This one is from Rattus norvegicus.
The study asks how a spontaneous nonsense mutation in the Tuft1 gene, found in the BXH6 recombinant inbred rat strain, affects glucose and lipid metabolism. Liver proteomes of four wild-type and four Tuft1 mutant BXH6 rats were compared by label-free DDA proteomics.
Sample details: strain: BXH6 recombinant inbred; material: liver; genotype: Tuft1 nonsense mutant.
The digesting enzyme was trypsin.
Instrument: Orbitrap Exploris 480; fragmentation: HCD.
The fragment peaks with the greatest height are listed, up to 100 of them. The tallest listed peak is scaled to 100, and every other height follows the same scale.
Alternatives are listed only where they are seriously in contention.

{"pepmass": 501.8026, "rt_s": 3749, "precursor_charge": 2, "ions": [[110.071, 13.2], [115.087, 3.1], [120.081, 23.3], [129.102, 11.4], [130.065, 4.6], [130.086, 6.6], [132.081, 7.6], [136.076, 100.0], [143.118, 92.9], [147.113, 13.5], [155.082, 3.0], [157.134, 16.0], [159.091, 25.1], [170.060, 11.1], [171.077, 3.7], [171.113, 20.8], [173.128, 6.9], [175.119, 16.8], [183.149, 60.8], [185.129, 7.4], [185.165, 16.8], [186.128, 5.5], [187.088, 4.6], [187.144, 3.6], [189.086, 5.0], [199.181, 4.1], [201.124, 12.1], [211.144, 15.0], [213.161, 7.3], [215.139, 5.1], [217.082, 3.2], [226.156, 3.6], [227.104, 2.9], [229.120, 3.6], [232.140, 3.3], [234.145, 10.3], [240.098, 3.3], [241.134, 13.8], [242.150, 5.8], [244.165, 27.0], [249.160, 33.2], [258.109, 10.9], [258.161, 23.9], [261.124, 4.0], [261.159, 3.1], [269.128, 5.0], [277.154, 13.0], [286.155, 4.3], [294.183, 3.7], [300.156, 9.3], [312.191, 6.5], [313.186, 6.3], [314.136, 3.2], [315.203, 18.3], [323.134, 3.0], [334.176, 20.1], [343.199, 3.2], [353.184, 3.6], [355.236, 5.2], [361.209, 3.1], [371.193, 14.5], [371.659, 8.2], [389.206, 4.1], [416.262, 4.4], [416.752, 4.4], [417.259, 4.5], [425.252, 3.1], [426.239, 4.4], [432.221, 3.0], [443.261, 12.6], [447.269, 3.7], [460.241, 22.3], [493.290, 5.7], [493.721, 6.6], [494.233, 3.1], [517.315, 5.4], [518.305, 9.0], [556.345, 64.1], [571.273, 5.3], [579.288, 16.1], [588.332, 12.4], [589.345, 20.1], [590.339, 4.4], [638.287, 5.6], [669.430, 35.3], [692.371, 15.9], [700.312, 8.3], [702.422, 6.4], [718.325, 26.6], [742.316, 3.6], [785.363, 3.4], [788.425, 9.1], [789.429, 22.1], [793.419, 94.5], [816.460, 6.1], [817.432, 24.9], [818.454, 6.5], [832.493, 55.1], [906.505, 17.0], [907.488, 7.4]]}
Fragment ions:
mz,ion
147.11,y1
244.17,y2
315.20,y3
443.26,y4
556.35,y5
669.43,y6
832.49,y7
416.75,y7^2
171.11,b2
334.18,b3
129.10,y1-H2O
130.09,y1-NH3
226.16,y2-H2O
425.25,y4-H2O
426.24,y4-NH3
143.12,a2
493.29,prec-NH3^2
313.19,internal IQA
355.24,internal IIQ
136.08,immonium Y
Assignment: GIYIIQAPK (prob. 0.99)
PTMs: none | Calculated monoisotopic mass: 1001.5910 Da | Precursor mass error: -0.3 ppm | Share of listed intensity explained: 37% | Bond coverage: 7 of 8 | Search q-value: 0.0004 | Order not fixed by the main ion series: G1-I2